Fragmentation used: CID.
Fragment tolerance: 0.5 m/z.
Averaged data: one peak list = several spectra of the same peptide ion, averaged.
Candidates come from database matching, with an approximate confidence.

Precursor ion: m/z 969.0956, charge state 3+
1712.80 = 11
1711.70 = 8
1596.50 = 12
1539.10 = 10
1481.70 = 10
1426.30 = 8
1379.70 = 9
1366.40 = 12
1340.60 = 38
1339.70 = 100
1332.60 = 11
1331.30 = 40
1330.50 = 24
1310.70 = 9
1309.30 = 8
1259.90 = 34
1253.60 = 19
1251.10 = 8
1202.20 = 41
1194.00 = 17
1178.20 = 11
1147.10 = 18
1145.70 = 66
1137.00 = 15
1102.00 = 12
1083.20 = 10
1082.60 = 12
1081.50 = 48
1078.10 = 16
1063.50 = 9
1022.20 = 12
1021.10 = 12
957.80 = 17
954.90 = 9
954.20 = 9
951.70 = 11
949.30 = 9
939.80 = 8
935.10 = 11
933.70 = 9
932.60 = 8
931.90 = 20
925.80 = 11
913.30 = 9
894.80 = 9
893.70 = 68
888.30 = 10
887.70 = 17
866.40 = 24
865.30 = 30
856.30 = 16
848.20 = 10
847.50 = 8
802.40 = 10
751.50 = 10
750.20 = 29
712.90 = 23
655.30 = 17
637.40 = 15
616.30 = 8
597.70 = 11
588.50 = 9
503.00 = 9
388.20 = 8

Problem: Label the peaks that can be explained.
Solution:
  388.20 b3
  503.00 b4
  616.30 b5
  637.40 y5
  655.30 y11(2+)
  712.90 y12(2+)
  750.20 y6
  847.50 b14-H2O(2+) or y7-H2O
  856.30 b14(2+)
  865.30 y7
  893.70 y22(3+)
  913.30 b15(2+)
  1021.10 b17(2+)
  1063.50 y9-H2O
  1081.50 y9
  1082.60 y9 M+1
  1102.00 y18(2+)
  1145.70 y19(2+)
  1202.20 y20(2+)
  1253.60 b10
  1259.90 y21(2+)
  1339.70 y22(2+)
  1481.70 b12
  1596.50 b13
  1711.70 b14

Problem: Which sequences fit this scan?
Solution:
- NIC(cam)DISC(cam)DKFLDDDITDDIMC(cam)AKK | 0.99

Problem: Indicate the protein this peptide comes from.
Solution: Alpha-lactalbumin (LALBA, P00709), residues 90 to 113.

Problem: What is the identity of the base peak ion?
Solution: The peak at m/z 1339.70 is the ion y22(2+), which here means the last 22 residues (CDISCDKFLDDDITDDIMCAKK), charge 2+.